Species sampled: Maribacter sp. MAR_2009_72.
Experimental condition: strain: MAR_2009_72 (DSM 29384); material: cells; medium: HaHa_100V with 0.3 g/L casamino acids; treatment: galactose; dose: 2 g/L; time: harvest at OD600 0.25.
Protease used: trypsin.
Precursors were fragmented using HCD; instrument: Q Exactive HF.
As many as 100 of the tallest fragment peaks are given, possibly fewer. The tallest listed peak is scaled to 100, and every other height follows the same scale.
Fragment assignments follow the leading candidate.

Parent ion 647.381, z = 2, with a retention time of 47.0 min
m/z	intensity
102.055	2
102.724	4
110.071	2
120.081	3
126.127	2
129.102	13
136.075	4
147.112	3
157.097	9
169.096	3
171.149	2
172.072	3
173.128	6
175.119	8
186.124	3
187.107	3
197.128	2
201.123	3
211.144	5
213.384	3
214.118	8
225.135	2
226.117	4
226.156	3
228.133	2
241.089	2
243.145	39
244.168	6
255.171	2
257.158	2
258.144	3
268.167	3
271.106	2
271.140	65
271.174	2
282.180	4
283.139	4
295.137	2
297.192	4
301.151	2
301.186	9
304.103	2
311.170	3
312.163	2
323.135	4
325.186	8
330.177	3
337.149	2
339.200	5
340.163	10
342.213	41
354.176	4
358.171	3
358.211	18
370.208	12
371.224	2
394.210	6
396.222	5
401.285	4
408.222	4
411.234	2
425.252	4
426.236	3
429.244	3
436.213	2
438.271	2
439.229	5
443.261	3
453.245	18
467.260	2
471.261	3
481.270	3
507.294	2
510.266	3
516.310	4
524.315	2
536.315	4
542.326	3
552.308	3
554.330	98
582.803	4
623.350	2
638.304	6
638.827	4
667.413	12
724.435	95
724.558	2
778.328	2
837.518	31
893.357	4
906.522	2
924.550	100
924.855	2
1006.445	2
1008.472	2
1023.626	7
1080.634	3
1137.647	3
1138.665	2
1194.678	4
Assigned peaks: {"y1": 147.112, "y2": 244.168, "y3": 301.186, "y4": 358.211, "y6": 554.330, "y7": 667.413, "y8": 724.435, "y9": 837.518, "y10": 924.550, "y11": 1023.626, "y12": 1080.634, "y14": 1194.678, "b2": 157.097, "b3": 214.118, "b4": 271.140, "b5": 370.208, "y2-H2O": 226.156, "b6-H2O": 439.229, "b7-H2O": 552.308, "a2": 129.102, "a3": 186.124, "a4": 243.145, "a5": 342.213, "int. VS-H2O": 169.096, "int. GGG": 172.072, "int. SI-CO": 173.128, "int. VS": 187.107, "int. PV": 197.128, "int. SI": 201.123, "int. IP": 211.144, "int. SIG": 258.144, "int. GIP": 268.167, "int. GGVS": 301.151, "int. PVGG": 311.170, "int. PVGGP": 408.222}
Possible peptides:
#1 VGGGVSIGIPVGGPK 99%
Elemental formula: C58H100N16O17 | Theoretical neutral mass: 1292.7452 Da | Explained intensity: 74% | Bond coverage: 13 of 14 | From protein: DUF4136 domain-containing protein (SAMN05192540_1841, A0A1H4N593) | Measured neutral mass: 1292.747 Da | Residues whose order the peaks leave open: P10-V11